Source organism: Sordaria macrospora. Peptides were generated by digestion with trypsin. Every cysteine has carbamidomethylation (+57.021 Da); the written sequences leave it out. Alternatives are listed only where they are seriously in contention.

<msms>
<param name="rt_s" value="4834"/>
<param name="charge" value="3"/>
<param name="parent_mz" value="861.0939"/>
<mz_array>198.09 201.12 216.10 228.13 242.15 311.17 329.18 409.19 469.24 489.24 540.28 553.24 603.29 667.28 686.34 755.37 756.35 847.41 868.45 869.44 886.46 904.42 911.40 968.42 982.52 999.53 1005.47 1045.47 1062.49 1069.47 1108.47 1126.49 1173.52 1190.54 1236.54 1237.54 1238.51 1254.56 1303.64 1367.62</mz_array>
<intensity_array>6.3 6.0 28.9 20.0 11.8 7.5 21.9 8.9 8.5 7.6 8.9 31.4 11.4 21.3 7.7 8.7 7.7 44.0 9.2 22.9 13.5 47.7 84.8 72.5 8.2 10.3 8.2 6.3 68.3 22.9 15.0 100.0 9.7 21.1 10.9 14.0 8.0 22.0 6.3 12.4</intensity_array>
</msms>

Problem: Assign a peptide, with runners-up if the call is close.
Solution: LNTSAAQSLLSQLQGTGPFNGSSM[Oxidation]R, 99%

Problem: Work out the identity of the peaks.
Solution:
409.19	y3
553.24	y5
667.28	y6
911.40	y8
968.42	y9
1069.47	y10
1126.49	y11
1254.56	y12
1367.62	y13
228.13	b2
329.18	b3
686.34	b7
886.46	b9
999.53	b10
489.24	y5-CH4SO
603.29	y6-CH4SO
847.41	y8-CH4SO
904.42	y9-CH4SO
1005.47	y10-CH4SO
1062.49	y11-CH4SO
1108.47	y11-H2O
1190.54	y12-CH4SO
1236.54	y12-H2O
1237.54	y12-NH3
1303.64	y13-CH4SO
311.17	b3-H2O
469.24	b5-H2O
540.28	b6-H2O
755.37	b8-H2O
756.35	b8-NH3
868.45	b9-H2O
869.44	b9-NH3
982.52	b10-NH3
198.09	int(NT-H2O)
201.12	int(SL)
216.10	int(NT)
242.15	int(QL)

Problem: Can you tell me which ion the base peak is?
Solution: m/z 1126.49 is due to y11, that is, the last 11 residues (GTGPFNGSSMR), charge 1+.